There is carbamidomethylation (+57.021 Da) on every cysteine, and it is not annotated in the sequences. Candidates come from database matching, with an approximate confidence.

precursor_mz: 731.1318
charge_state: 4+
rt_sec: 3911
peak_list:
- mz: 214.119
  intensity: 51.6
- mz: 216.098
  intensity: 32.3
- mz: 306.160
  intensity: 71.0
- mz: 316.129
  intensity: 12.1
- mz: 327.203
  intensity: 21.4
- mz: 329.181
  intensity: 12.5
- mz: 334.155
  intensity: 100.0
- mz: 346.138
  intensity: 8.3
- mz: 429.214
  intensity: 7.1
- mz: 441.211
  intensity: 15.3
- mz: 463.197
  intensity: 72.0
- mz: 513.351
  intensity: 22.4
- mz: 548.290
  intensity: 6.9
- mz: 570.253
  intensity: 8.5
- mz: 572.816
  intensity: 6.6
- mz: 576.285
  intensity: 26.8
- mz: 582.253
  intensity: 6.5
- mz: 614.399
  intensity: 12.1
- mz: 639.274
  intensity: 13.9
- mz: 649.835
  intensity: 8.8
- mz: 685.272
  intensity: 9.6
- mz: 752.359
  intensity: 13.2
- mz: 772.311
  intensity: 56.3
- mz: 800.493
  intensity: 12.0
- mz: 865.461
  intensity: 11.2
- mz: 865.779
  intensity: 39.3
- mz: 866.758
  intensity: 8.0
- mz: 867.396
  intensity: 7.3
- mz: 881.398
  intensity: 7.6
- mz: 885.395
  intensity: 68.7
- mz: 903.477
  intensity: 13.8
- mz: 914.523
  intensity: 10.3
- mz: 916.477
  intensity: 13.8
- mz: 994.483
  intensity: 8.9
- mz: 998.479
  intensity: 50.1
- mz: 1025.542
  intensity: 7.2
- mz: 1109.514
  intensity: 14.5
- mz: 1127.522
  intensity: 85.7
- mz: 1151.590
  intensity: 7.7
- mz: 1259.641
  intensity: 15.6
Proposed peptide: NVLPVQGYHGIQGLWDTQ(+0.98)NWTPLKR
ID confidence: favoured, 70%
Other possibilities: NVLPVQGYHGIQGLWDTQN(+0.98)WTPLKR - outside chance, 15%
From protein: Uncharacterized protein (PSYICH_LOCUS1702, A0A9P0CBI3)
Taxon: Psylliodes chrysocephalus
Neutral mass: 2920.498 Da
Peak annotations (top candidate):
- 214.12: b2
- 327.20: b3
- 513.35: y4
- 572.82: y9²⁺
- 614.40: y5
- 865.78: y22³⁺
- 903.48: y23³⁺
- 914.52: y7
- 916.48: b24³⁺
- 1025.54: y8-H2O
- 1259.64: y10

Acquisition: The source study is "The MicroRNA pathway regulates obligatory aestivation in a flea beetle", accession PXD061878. Sample species: Psylliodes chrysocephalus. Conditions of this sample: material: whole body, adult females (pool of 4). Proteins were subjected to digestion with trypsin. Precursors were fragmented using HCD; instrument: Q Exactive.